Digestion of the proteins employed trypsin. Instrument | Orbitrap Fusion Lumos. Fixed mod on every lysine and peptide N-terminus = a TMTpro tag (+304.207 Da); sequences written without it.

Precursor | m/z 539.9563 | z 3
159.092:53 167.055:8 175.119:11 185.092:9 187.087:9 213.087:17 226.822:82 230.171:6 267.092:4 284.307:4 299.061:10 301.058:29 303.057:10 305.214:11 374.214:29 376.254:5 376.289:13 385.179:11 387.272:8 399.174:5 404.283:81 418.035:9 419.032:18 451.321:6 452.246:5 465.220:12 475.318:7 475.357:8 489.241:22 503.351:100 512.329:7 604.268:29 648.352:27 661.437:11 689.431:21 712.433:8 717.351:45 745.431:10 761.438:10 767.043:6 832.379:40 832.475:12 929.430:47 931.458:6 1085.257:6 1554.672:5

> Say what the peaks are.
503.351 is b2; 404.283 is b1; 159.092 is imm W; 929.430 is y8; 717.351 is y6; 832.379 is y7; 374.214 is y3; 604.268 is y5; 489.241 is y4; 689.431 is b3; 213.087 is int. PD; 376.289 is a1; 465.220 is y8^2+; 305.214 is cleaved tag; 175.119 is y1; 661.437 is a3; 185.092 is int. PD-CO; 475.357 is a2

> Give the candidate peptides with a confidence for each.
- VVWPDLDDAQR (near certain, 99%)

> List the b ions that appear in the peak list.
b1, b2 and b3.

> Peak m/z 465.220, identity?
Peak m/z 465.220 -> y8^2+: the last 8 residues (PDLDDAQR), charge 2+.